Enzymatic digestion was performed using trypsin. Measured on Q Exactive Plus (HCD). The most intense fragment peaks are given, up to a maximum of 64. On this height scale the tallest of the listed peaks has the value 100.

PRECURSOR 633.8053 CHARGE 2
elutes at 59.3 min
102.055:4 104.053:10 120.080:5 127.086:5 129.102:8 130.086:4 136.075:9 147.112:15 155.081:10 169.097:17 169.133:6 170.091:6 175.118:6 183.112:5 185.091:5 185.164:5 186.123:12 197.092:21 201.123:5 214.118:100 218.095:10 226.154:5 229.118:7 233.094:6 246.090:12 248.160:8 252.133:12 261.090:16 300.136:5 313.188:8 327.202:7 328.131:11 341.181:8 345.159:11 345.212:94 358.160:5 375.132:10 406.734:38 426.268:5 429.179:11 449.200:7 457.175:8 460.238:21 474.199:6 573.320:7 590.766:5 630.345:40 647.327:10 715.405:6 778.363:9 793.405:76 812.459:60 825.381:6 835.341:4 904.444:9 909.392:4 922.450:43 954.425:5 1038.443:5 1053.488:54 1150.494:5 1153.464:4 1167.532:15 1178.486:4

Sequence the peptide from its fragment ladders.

The precursor's neutral mass is 1265.596 Da, given m/z 633.8053 and charge 2+.

From a start of water plus a proton (19.018), the y ions read from the C-terminal end:
y1 147.112: +128.094 = K
y2 248.160: +101.048 = T
y3 345.212: +97.052 = P
y4 460.238: +115.026 = D
y5 573.320: +113.082 = L/I
y6 630.345: +57.025 = G
y7 793.405: +163.060 = Y
y8 922.450: +129.045 = E
y9 1053.488: +131.038 = M
y10 1167.532: +114.044 = N
Spacing between the final y ion and MH+: 99.07 = V

b ladder (N-terminus first), start = proton (1.007):
b2 214.118: +213.111 = possibly G + R, or N + V
b3 345.159: +131.041 = M
b4 474.199: +129.040 = E

The peptide comes out as VNMEYGLDPTK, calculated mass 1265.596 Da. The ladders do not distinguish L from I.

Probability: 99%
Matched peaks: 102.055 = E immonium; 104.053 = M immonium; 129.102 = y1-H2O; 130.086 = y1-NH3; 136.075 = Y immonium; 147.112 = y1; 186.123 = a2; 197.092 = b2-NH3; 201.123 = int(LD-CO); 214.118 = b2; 218.095 = int(NM-CO); 229.118 = int(LD); 233.094 = int(ME-CO); 246.090 = int(NM); 248.160 = y2; 261.090 = int(ME); 327.202 = y3-H2O; 328.131 = b3-NH3; 345.159 = b3; 345.212 = y3; 375.132 = int(NME); 449.200 = int(YGLD); 457.175 = b4-NH3; 460.238 = y4; 474.199 = b4; 573.320 = y5; 630.345 = y6; 793.405 = y7; 904.444 = y8-H2O; 922.450 = y8; 1053.488 = y9; 1150.494 = y10-NH3; 1167.532 = y10